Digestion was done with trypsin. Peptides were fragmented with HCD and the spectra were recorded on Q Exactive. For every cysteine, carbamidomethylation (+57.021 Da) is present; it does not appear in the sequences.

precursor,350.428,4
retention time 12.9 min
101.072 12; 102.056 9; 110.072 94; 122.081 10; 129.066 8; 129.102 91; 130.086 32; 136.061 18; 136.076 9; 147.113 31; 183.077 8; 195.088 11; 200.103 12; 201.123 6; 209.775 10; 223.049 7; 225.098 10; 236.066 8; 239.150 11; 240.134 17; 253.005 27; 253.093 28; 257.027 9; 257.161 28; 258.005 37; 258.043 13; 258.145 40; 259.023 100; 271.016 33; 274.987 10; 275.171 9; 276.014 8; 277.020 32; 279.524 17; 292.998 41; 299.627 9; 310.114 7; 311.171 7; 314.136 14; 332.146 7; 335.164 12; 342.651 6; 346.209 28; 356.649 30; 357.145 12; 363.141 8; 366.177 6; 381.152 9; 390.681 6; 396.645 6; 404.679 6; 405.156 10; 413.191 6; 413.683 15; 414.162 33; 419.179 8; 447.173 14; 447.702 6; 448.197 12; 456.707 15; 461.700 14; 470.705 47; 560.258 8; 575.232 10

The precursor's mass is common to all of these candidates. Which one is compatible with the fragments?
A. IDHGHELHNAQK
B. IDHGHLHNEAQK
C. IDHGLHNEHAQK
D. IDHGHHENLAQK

Best fit: D
b and y ions with a match: 5 for A, 5 for B, 4 for C and 8 for D.

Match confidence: very strong
Fragment ions: imm H (110.07) | y(1)-H2O+ (129.10) | b(8)++ (470.71) | y(2)-NH3+ (258.15) | y(1)-NH3+ (130.09) | y(1)+ (147.11) | y(2)-H2O+ (257.16) | y(3)+ (346.21) | b(7)++ (413.68) | b(8)-H2O++ (461.70) | b(8)+++ (314.14) | int DHGH (447.17) | imm Q (101.07) | imm E (102.06) | y(2)+ (275.17) | int HEN (381.15) | int HEN-H2O (363.14) | b(5)+ (560.26) | int HGH (332.15) | int DHG (310.11) | b(3)+ (366.18) | b(7)-H2O++ (404.68) | a(2)+ (201.12)